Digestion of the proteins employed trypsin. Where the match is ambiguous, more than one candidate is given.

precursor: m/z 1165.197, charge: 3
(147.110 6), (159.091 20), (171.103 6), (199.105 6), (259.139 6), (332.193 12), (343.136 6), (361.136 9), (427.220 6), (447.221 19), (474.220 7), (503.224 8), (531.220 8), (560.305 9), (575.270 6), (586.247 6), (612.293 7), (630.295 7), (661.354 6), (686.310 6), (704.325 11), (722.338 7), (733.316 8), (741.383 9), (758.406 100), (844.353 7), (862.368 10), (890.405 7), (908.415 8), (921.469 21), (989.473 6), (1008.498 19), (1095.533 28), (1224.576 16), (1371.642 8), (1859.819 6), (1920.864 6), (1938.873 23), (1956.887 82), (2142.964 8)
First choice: GSTDITFWVGETGWPTDGTNFESSYPTLDNAK (very strong)
Mods: none
Formula: C156H221N37O55
Calculated monoisotopic mass: 3492.5634 Da
Bonds covered: 19 of 31
Measured neutral mass: 3492.569 Da
Stretches of unproven order: G1-D4, V9-G13, T16-N20, N30-A31
Peaks accounted for: {"y7": 758.406, "y18": 1956.887, "y10": 1095.533, "y18-H2O": 1938.873, "y8": 921.469, "imm(W)": 159.091, "y9": 1008.498, "y4": 447.221, "y11": 1224.576, "y3": 332.193, "b7-H2O": 704.325, "b4": 361.136, "y7-NH3": 741.383, "y5": 560.305, "y12": 1371.642, "y19": 2142.964, "b8": 908.415, "b7": 722.338, "b8-H2O": 890.405, "b5": 474.220, "b6": 575.270, "b9-H2O": 989.473, "int(PTDGTN)": 586.247, "y17": 1859.819, "int(PTLD)": 427.220, "y1": 147.110, "y6": 661.354}